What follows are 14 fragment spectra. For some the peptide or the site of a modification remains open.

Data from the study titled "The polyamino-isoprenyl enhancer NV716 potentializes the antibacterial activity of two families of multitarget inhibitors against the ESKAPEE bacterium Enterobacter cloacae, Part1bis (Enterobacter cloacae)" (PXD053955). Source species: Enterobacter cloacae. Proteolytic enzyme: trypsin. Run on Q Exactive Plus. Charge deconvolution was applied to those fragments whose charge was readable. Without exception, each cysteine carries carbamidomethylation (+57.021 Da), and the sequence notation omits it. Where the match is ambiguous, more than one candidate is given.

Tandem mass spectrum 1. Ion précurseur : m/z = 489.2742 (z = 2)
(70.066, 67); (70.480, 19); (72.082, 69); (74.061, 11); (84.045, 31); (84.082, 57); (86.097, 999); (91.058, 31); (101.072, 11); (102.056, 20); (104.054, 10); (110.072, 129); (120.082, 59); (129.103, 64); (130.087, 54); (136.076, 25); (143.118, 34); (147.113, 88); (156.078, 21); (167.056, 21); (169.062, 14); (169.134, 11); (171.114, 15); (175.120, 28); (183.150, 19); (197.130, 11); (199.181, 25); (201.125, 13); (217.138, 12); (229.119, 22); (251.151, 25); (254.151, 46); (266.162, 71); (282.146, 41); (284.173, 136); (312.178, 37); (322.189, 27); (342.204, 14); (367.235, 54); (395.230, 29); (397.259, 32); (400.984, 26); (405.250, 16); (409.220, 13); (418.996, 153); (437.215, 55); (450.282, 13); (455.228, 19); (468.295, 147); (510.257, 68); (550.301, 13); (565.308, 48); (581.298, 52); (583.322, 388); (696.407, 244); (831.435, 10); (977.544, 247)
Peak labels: 86.10 imm L/I; 583.32 y5+; 977.54 prec+; 696.41 y6+; 468.30 y4+; 284.17 y2+; 110.07 imm H; 147.11 y1+; 266.16 y2-H2O+; 510.26 b5+; 129.10 y1-H2O+; 84.08 imm K-NH3; 437.22 int DALH; 130.09 y1-NH3+; 367.24 a4+; 581.30 b6+; 565.31 y5-H2O+; 254.15 a3+; 282.15 b3+; 143.12 int GL-CO; 397.26 y3+; 84.05 a1+; 395.23 b4+; 322.19 int ALH; 251.15 int LH; 229.12 int LD; 405.25 y7++; 171.11 int GL; 169.06 b2+; 342.20 int LLD; 201.13 int LD-CO; 450.28 y4-H2O+; 101.07 imm Q; 831.44 b8+
Assignment: [Gln->pyro-Glu]-QGLLDALHK 99%
Elemental formula: C44H72N12O13; Backbone bonds with an ion: 7 of 8

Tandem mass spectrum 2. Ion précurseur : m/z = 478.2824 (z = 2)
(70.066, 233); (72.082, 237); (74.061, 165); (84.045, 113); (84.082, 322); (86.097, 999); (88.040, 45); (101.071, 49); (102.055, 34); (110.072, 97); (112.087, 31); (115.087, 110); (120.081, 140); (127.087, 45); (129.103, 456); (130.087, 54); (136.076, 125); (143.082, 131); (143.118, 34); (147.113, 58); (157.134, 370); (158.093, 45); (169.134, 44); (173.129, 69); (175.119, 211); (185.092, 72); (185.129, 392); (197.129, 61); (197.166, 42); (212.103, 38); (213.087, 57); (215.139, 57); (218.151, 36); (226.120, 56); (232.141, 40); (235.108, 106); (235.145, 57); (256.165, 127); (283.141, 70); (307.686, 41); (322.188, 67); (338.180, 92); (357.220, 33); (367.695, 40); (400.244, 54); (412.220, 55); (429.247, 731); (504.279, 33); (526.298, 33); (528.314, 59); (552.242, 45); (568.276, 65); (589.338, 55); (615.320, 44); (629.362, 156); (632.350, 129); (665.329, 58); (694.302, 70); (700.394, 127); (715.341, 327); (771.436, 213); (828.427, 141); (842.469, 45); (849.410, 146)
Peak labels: 86.10 imm L/I; 429.25 y4+; 129.10 y1-H2O+; 185.13 b2+; 157.13 a2+; 84.08 imm K-NH3; 72.08 imm V; 70.07 imm P; 771.44 y8+; 74.06 imm T; 629.36 y6+; 143.08 int AA; 256.17 b3+; 700.39 y7+; 115.09 int AA-CO; 283.14 int PNA; 197.13 int VP; 528.31 y5+; 147.11 y1+; 412.22 y4-NH3+; 130.09 y1-NH3+; 842.47 y9+; 169.13 int VP-CO; 212.10 int PN; 218.15 y2+
Assignment: LAAATVPNAK 99%
Elemental formula: C42H74N12O13; Backbone bonds with an ion: 8 of 9

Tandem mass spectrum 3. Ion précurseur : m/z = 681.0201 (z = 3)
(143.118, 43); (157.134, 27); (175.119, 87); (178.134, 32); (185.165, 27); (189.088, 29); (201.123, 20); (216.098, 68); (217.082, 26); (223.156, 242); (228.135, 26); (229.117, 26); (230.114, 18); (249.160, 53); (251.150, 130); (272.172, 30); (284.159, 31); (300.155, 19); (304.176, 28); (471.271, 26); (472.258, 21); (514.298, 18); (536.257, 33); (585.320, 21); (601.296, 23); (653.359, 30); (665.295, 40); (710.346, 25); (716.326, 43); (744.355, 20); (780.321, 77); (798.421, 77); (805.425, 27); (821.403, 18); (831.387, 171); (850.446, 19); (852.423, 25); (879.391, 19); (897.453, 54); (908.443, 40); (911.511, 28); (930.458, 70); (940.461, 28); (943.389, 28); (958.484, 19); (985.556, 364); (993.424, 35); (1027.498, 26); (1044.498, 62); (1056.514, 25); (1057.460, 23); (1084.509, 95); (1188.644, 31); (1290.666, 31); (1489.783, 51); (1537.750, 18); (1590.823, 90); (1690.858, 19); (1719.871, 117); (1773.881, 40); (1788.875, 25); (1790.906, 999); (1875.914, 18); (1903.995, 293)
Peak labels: 1790.91 y15+; 985.56 y8+; 1904.00 y16+; 223.16 a2+; 251.15 b2+; 1719.87 y14+; 1590.82 y13+; 175.12 y1+; 1489.78 y12+; 1773.88 y15-NH3+; 304.18 b3-H2O+; 229.12 int EV; 201.12 int EV-CO
Assignment: HIAETFLEDVREVNNVR 90%
Elemental formula: C88H141N27O29; Backbone bonds with an ion: 7 of 16

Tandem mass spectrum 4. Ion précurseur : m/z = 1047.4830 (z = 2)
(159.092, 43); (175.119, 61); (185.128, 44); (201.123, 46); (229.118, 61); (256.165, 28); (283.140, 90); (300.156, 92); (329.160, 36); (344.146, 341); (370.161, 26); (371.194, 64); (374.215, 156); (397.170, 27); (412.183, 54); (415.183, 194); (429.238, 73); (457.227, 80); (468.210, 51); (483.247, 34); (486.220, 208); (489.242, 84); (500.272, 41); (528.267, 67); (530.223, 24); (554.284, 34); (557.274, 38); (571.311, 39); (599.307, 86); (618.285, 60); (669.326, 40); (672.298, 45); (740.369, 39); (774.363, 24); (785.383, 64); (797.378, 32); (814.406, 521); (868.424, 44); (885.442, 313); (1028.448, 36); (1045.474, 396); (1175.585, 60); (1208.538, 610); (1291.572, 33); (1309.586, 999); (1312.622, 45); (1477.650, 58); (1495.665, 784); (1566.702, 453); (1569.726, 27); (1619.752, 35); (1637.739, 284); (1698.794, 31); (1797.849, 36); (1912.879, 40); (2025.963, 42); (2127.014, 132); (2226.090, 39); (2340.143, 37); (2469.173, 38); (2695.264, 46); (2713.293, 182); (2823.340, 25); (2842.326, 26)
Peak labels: 1309.59 y11+; 1495.67 y12+; 1208.54 y10+; 814.41 y7+; 1566.70 y13+; 1045.47 y9+; 344.15 b3+; 885.44 y8+; 1637.74 y14+; 415.18 int DDIA; 374.22 y3+; 300.16 int DIA; 599.31 b6+; 489.24 y4+; 457.23 b4+; 429.24 a4+; 528.27 b5+; 785.38 b7+; 371.19 int DIAA; 229.12 b2+; 175.12 y1+; 618.29 y5+; 1477.65 y12-H2O+; 201.12 a2+; 185.13 int IA; 868.42 b8-H2O+; 159.09 imm W; 500.27 a5+; 571.31 a6+; 329.16 int AAW; 1028.45 y9-NH3+; 1291.57 y11-H2O+; 797.38 y7-NH3+; 256.17 int IAA
Assignment: LDDIAAWTYCAPVEDQAR 99%
Elemental formula: C91H136N24O31S; Backbone bonds with an ion: 14 of 17

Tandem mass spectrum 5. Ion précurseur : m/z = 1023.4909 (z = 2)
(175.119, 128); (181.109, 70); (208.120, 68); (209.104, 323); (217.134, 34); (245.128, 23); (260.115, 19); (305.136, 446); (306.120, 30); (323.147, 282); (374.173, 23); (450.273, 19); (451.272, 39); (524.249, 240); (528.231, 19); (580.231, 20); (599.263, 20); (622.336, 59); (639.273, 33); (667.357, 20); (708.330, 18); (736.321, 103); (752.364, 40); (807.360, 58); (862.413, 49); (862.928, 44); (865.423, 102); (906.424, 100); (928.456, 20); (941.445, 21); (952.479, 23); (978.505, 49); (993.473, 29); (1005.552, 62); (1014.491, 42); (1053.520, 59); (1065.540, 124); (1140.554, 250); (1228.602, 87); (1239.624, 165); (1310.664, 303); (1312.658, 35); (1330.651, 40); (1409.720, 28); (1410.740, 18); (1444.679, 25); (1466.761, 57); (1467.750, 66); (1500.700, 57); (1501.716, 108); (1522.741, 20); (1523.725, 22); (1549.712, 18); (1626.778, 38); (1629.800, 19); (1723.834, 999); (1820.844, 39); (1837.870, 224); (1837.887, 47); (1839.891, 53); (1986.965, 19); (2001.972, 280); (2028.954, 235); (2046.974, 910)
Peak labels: 1723.83 y16+; 305.14 b3-H2O+; 209.10 b2+; 1310.66 y12+; 323.15 b3+; 1140.55 y10+; 524.25 y4+; 1837.87 y17+; 1239.62 y11+; 175.12 y1+; 736.32 b7+; 906.42 b9+; 181.11 a2+; 1053.52 y9+; 807.36 b8+; 1466.76 y14+; 862.41 y16++; 1014.49 prec-H2O++; 752.36 y6+; 1820.84 y17-NH3+; 1626.78 y15+; 639.27 y5+; 306.12 b3-NH3+; 993.47 b10+; 1409.72 y13+; 952.48 y8+; 580.23 b5+; 1522.74 b15+; 708.33 a7+
Assignment: HANPCGVAVSTSILDAYDR 99%
Elemental formula: C86H136N26O30S; Backbone bonds with an ion: 14 of 18

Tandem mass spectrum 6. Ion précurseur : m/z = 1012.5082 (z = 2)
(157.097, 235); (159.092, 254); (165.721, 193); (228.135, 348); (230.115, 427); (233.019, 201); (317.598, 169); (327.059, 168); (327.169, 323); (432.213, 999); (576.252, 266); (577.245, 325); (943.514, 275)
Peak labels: 432.21 y3+; 327.17 b4+
Assignment: TPAGIVFM[Oxidation]GM[Oxidation]RNITAEQR 60%; alternatively something unlisted 40%

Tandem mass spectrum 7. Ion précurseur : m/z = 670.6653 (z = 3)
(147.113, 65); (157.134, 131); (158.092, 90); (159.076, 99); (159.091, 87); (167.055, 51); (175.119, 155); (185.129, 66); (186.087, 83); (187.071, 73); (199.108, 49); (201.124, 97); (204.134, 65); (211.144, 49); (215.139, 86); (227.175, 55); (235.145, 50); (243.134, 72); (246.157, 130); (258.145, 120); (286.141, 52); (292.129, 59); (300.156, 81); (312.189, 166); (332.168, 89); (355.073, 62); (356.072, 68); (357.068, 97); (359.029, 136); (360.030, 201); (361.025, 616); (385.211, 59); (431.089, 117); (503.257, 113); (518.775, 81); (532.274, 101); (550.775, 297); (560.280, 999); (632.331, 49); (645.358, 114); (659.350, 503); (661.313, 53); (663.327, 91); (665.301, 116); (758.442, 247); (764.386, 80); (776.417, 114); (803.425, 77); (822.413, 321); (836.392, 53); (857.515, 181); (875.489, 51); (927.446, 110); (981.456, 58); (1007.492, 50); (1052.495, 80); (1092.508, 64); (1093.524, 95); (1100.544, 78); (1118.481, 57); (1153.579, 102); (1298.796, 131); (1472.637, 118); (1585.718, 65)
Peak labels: 312.19 b3+; 1472.64 y13+; 1585.72 y14+; 147.11 y1+; 199.11 b2+
Assignment: TPLIISGPAEDSSEM[Oxidation]YRK 90%
Elemental formula: C86H140N22O31S; Backbone bonds with an ion: 5 of 17; From protein: Protein translocase subunit SecA (secA, A0A6S5JML9)

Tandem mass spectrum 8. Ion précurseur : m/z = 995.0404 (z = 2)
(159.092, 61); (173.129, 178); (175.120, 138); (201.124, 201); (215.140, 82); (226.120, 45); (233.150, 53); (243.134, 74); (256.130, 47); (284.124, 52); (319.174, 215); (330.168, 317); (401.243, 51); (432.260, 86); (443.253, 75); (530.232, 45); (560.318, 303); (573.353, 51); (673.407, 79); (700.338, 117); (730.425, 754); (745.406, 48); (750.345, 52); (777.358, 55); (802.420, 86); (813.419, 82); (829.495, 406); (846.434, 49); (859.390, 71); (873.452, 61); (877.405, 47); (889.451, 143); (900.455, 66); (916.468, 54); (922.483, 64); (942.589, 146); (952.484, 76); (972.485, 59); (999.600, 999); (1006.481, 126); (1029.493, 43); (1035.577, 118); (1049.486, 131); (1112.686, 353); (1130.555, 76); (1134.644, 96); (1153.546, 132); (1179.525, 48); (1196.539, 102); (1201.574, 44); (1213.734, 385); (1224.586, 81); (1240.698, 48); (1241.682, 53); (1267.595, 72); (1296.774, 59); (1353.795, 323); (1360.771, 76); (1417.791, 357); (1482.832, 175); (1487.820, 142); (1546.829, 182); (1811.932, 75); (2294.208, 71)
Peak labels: 999.60 y11+; 730.43 y8+; 829.50 y9+; 1213.73 y13+; 1417.79 y15+; 1112.69 y12+; 1353.80 y15-CH4SO+; 330.17 b3+; 560.32 y6+; 319.17 y3+; 201.12 b2+; 1546.83 y16+; 173.13 a2+; 1482.83 y16-CH4SO+; 175.12 y1+; 432.26 y4+; 215.14 int TL; 673.41 y7+; 1360.77 y14+; 443.25 b4+; 243.13 int IE; 859.39 b8-H2O+; 1296.77 y14-CH4SO+; 972.49 b9-H2O+; 877.41 b8+; 1029.49 b10-H2O+
Assignment: SIELEGM[Oxidation]TLGLVGLGAIGSR 99%
Elemental formula: C85H149N23O29S; Backbone bonds with an ion: 15 of 19; From protein: Hydroxyacid dehydrogenase (HWQ14_06310, A0A7H8UBS4)

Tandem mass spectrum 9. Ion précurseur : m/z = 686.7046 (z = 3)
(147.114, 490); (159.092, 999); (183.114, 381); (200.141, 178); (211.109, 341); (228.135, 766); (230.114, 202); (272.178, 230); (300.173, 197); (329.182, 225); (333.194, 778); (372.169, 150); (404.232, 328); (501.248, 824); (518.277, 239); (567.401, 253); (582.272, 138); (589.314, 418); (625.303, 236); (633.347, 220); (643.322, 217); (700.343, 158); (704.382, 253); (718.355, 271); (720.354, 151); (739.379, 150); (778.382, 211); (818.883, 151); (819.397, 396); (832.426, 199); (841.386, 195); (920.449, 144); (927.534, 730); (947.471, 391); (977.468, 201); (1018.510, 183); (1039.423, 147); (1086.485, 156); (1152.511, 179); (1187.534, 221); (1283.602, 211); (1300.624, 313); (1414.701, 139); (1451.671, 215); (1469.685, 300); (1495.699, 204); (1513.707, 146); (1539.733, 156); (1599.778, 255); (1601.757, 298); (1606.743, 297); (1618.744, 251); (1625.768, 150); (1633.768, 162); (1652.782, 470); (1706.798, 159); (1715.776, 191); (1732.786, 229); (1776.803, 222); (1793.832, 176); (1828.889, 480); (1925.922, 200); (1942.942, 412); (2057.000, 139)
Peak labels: 501.25 y9-NH3++; 927.53 b9+; 947.47 y8+; 567.40 b5+; 704.38 y6+; 633.35 y5+; 1018.51 y9+
Assignment: RVVLVTGSDLADQAVDMLR 90%
Elemental formula: C87H152N26O29S; Backbone bonds with an ion: 6 of 18; From protein: Hydroxyacid dehydrogenase (HWQ14_06310, A0A7H8UBS4)

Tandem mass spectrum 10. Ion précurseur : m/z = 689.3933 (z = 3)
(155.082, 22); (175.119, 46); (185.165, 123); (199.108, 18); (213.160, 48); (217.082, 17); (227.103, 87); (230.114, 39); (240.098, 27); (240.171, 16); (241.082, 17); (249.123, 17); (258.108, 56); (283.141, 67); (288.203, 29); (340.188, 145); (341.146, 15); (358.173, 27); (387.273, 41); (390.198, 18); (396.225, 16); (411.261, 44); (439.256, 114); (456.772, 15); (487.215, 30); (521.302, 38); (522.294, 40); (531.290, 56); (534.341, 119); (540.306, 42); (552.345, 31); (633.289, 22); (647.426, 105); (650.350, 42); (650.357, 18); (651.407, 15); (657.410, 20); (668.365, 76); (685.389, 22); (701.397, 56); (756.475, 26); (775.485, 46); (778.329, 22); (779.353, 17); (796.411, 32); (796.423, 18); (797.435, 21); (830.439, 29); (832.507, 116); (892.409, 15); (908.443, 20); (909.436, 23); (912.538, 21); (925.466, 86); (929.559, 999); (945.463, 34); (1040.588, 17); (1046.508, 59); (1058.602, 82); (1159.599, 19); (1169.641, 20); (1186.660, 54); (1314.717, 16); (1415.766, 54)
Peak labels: 929.56 y8+; 340.19 int PEL; 185.17 a2+; 534.34 y4+; 832.51 y7+; 439.26 b4+; 647.43 y5+; 227.10 int PE; 1058.60 y9+; 668.37 int PELVTQ; 283.14 int PGQ; 258.11 int QE; 1186.66 y10+; 1415.77 y12+; 213.16 b2+; 775.49 y6+; 175.12 y1+; 411.26 a4+; 540.31 int PELVT; 387.27 y3+; 230.11 int TQ; 552.35 b5+; 487.22 int TQQE; 288.20 y2+; 358.17 int TQQ; 240.10 int QE-H2O; 155.08 int PG; 912.54 y8-NH3+; 1169.64 y10-NH3+; 199.11 int PE-CO; 1040.59 y9-H2O+; 396.23 int PGQL; 1314.72 y11+; 651.41 b6+; 456.77 y8-NH3++
Assignment: LVPELVTQQEPGQLFVIR 99%
Elemental formula: C95H156N24O27; Backbone bonds with an ion: 15 of 17

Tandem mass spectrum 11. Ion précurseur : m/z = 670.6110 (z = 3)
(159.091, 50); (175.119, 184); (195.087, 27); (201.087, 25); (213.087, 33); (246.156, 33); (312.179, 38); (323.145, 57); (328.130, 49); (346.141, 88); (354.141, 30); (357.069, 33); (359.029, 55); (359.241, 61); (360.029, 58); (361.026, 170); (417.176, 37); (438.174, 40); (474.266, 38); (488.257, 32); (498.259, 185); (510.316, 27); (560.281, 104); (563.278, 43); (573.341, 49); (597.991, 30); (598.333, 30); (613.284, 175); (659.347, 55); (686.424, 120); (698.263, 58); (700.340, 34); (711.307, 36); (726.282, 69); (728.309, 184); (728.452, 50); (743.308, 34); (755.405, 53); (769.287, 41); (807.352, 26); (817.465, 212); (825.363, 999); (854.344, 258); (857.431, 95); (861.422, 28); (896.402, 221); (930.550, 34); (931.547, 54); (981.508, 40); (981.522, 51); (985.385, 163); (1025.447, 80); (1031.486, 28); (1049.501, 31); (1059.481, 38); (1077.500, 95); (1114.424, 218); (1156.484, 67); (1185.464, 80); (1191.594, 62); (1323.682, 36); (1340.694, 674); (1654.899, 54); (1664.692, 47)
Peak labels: 825.36 y6+; 854.34 b8+; 896.40 y7+; 1114.42 b10+; 498.26 y3+; 175.12 y1+; 728.31 y5+; 613.28 y4+; 985.39 b9+; 346.14 b3+; 1025.45 y8+; 1185.46 b11+; 726.28 b7+; 1156.48 y9+; 323.15 int GHQ; 159.09 imm W; 328.13 b3-H2O+; 1664.69 y14+; 438.17 int DGHQ; 312.18 y2+; 417.18 b4+; 711.31 y11++; 213.09 int PD; 195.09 int GH; 807.35 y6-H2O+; 201.09 int EA
Assignment: [Gln->pyro-Glu]-QSFADGHQMEAPDDWHR 99%
Elemental formula: C86H116N26O29S; Backbone bonds with an ion: 13 of 16

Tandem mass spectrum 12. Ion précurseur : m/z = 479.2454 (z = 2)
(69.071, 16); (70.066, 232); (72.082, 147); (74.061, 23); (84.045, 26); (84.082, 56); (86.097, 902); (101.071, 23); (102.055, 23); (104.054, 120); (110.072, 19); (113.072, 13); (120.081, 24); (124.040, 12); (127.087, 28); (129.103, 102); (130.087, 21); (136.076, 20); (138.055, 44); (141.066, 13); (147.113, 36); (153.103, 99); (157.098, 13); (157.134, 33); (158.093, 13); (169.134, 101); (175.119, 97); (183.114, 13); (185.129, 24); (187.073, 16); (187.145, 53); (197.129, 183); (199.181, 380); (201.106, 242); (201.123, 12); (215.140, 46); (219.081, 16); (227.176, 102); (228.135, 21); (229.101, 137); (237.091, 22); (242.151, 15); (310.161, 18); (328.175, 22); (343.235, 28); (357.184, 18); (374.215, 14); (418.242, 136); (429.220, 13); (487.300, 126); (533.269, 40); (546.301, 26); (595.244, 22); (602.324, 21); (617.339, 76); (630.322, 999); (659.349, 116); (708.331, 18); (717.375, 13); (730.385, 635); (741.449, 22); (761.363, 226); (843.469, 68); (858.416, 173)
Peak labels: 630.32 y6+; 70.07 imm P; 761.36 y7+; 197.13 b2+; 858.42 y8+; 72.08 imm V; 418.24 y4+; 104.05 imm M; 169.13 a2+; 175.12 y1+; 533.27 y5+; 310.16 b3-H2O+; 158.09 y1-NH3+
Assignment: VPMPDGSVR 99%
Elemental formula: C40H68N12O13S; Backbone bonds with an ion: 6 of 8

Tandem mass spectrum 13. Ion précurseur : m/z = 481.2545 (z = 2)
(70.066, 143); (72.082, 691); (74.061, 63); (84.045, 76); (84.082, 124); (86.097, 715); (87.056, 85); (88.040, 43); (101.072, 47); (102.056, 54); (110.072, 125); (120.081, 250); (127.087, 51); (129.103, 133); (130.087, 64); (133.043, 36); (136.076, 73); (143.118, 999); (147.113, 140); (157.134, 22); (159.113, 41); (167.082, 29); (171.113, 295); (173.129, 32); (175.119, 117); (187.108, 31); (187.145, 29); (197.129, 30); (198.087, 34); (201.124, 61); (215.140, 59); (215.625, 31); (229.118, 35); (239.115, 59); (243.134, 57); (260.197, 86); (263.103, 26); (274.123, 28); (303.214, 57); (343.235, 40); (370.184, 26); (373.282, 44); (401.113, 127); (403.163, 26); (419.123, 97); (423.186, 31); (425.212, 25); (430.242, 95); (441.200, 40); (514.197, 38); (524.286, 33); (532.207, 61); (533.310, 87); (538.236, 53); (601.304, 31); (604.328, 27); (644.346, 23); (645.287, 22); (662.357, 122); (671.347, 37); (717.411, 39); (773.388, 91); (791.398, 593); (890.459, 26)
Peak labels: 143.12 a2+; 86.10 imm L/I; 72.08 imm V; 791.40 y6+; 171.11 b2+; 147.11 y1+; 129.10 y1-H2O+; 401.11 int EEC-H2O; 84.08 imm K-NH3; 662.36 y5+; 419.12 int EEC; 773.39 y6-H2O+; 533.31 y4+; 260.20 y2+; 84.05 imm E-H2O; 130.09 y1-NH3+; 532.21 int EECL; 201.12 int VE-CO; 102.06 imm E; 373.28 y3+; 133.04 imm C(cam); 229.12 int VE; 274.12 int CL; 890.46 y7+; 403.16 int ECL; 644.35 y5-H2O+
Assignment: AVEECLLK 99%
Elemental formula: C41H72N10O14S; Backbone bonds with an ion: 7 of 7; From protein: Glycosyltransferase family 4 protein (HWQ14_12965, A0A7H8UG08)

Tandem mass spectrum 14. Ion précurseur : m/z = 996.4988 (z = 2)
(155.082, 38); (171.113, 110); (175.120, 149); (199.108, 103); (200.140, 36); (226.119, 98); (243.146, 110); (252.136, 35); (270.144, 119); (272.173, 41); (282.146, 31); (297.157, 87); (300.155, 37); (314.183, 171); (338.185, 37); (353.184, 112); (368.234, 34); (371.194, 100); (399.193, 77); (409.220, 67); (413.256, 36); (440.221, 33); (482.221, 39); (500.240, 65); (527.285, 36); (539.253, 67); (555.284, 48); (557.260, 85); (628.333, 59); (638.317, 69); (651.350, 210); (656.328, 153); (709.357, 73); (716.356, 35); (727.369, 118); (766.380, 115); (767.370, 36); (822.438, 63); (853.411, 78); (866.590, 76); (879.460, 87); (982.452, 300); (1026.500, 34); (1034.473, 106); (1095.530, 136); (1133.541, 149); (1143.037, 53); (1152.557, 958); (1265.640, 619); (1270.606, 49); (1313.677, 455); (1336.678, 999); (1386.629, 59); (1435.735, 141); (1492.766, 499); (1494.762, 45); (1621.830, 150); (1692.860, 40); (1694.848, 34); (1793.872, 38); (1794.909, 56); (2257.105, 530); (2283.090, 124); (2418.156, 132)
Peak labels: 1336.68 y12+; 1152.56 y10+; 1265.64 y11+; 1492.77 y14+; 982.45 y8+; 651.35 y5+; 656.33 b7+; 1621.83 y15+; 175.12 y1+; 1435.74 y13+; 1095.53 y9+; 270.14 int PTA; 727.37 b8+; 766.38 y6+; 353.18 b4-H2O+; 171.11 a2+; 199.11 b2+; 371.19 b4+; 879.46 b10-H2O+; 557.26 b6+; 853.41 y7+; 709.36 b8-H2O+; 638.32 b7-H2O+; 409.22 y3+; 539.25 b6-H2O+; 500.24 b5+; 822.44 b9-H2O+; 628.33 a7+; 555.28 int PTAEGV; 1692.86 y16+; 482.22 b5-H2O+; 1793.87 y17+; 338.19 y2+; 300.16 b3+; 252.14 int PTA-H2O; 282.15 b3-H2O+
Assignment: TPTAEGVALGIESDEIAYR 99%
Elemental formula: C86H138N22O32; Backbone bonds with an ion: 16 of 18